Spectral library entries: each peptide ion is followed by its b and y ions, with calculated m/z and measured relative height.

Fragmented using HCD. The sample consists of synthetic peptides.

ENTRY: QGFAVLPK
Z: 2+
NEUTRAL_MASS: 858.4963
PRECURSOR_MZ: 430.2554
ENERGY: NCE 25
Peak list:
147.113/10 y1
186.087/5 b2
244.166/100 y2
264.181/2 y5 2+
333.156/4 b3
337.715/8 y6 2+
357.250/78 y3
404.193/1 b4
456.318/27 y4
503.261/2 b5
527.355/35 y5
616.345/1 b6
674.424/17 y6
713.398/2 b7
731.445/12 y7
END

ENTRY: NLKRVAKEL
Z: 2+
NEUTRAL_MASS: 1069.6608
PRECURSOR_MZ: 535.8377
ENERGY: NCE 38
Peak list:
132.102/40 y1
228.134/17 b2
389.239/22 y3
405.769/32 b7 2+
422.274/13 y7 2+
470.290/54 b8 2+
478.816/14 y8 2+
512.330/30 b4
611.399/19 b5
682.436/57 b6
715.446/32 y6
810.531/87 b7
843.541/100 y7
939.573/17 b8
956.625/11 y8
END

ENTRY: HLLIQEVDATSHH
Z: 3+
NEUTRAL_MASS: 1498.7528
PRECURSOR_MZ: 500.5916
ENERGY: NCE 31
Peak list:
156.077/100 y1
241.111/3 y4 2+
251.150/2 b2
276.630/7 y5 2+
293.136/9 y2
303.192/1 b5 2+
334.143/7 y6 2+
367.713/7 b6 2+
380.168/16 y3
383.678/5 y7 2+
417.248/3 b7 2+
481.215/28 y4
552.253/29 y5
605.377/29 b5
667.279/58 y6
672.849/15 b12 2+
681.854/4 y12 2+
734.420/50 b6
766.348/12 y7
833.488/4 b7
895.390/4 y8
948.515/7 b8
END

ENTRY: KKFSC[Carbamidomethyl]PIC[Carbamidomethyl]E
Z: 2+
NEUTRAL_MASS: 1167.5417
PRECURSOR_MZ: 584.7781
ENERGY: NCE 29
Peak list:
148.060/10 y1
257.197/6 b2
308.091/100 y2
326.168/1 b5 2+
374.694/8 b6 2+
404.266/6 b3
421.175/2 y3
431.236/11 b7 2+
491.298/3 b4
511.252/19 b8 2+
518.228/18 y4
651.328/13 b5
678.259/3 y5
748.381/1 b6
861.465/27 b7
1021.496/3 b8
1040.454/2 y8
END

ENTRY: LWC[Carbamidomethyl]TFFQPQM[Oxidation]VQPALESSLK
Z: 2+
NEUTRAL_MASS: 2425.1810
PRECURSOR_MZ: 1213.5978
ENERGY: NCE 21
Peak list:
347.229/5 y3
434.261/18 y4
460.201/9 b3
561.249/9 b4
563.304/14 y5
676.388/5 y6
708.317/18 b5
786.409/5 y14 2+
844.477/55 y8
855.386/27 b6
933.477/5 y16 2+
972.536/14 y9
983.444/59 b7
1064.016/5 y18 2+
1071.604/5 y10
1218.640/5 y11
1443.751/100 y13
1454.660/5 b11
1571.810/14 y14
1582.718/5 b12
1718.878/9 y15
END

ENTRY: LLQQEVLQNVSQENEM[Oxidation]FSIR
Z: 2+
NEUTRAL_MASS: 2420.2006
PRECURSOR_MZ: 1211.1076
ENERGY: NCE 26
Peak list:
175.119/24 y1
227.175/2 b2
288.203/9 y2
355.234/9 b3
375.235/32 y3
483.293/8 b4
522.303/18 y4
612.335/33 b5
669.339/15 y5
711.404/54 b6
798.381/15 y6
824.488/39 b7
912.424/29 y7
952.546/33 b8
1033.994/9 y17 2+
1041.467/33 y8
1066.589/20 b9
1098.024/17 y18 2+
1165.658/54 b10
1169.526/21 y9
1252.690/9 b11
1256.558/100 y10
1355.626/24 y11
1380.748/5 b12
1469.669/43 y12
1509.791/5 b13
1597.728/21 y13
1710.812/19 y14
1809.880/5 y15
END

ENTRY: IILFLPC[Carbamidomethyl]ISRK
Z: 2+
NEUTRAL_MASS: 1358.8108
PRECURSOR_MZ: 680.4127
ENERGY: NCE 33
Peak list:
147.113/1 y1
227.175/46 b2
340.259/27 b3
380.710/14 y6 2+
390.246/2 y3
437.252/7 y7 2+
487.328/15 b4
503.330/1 y4
510.787/3 y8 2+
567.329/9 y9 2+
600.412/1 b5
623.871/3 y10 2+
663.361/4 y5
760.413/100 y6
873.497/25 y7
1020.566/31 y8
1133.650/35 y9
1246.734/1 y10
END